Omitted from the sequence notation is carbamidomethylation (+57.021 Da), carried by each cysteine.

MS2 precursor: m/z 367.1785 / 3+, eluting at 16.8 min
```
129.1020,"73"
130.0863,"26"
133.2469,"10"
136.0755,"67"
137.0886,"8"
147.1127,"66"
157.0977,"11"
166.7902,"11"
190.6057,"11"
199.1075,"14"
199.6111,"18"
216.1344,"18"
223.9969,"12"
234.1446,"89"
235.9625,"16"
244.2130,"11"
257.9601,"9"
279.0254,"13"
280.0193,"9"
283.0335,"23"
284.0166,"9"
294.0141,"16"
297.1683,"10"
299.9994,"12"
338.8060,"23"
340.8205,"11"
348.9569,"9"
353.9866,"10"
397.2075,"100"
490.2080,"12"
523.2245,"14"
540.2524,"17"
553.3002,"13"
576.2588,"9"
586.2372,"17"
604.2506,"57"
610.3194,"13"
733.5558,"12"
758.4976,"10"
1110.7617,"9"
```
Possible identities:
1) M[+15.9949]RGEGGVYSK, 99%
Modified residues: oxidation on M1
Theoretical neutral mass: 1098.5128 Da
Mass error: +0.8 ppm
Share of listed intensity explained: 68%
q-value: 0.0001
Measured neutral mass: 1098.514 Da
Stretches of unproven order: M1-E4
Ion assignments:
* 147.1127 = y1+ +K
* 234.1446 = y2+ +S
* 397.2075 = y3+ +Y
* 199.1075 = y3++
* 553.3002 = y5+ +GV
* 610.3194 = y6+ +G
* 490.2080 = b4+
* 604.2506 = b6+ +GG
* 129.1020 = y1-H2O+
* 130.0863 = y1-NH3+
* 216.1344 = y2-H2O+
* 297.1683 = b3-CH4SO+
* 540.2524 = b6-CH4SO+
* 586.2372 = b6-H2O+
* 576.2588 = a6+
* 157.0977 = internal-GV
* 136.0755 = immonium Y

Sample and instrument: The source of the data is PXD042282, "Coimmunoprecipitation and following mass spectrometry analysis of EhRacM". The sample material stems from Entamoeba histolytica HM-1:IMSS. Recorded for this sample: strain: HM-1:IMSS; material: trophozoites; genotype: HA-EhRacM overexpression; treatment: DSP crosslinking; medium: BIS medium; extract: anti-HA co-immunoprecipitation eluate. Peptides were produced with trypsin as the protease. Which instrument? Orbitrap Fusion Lumos.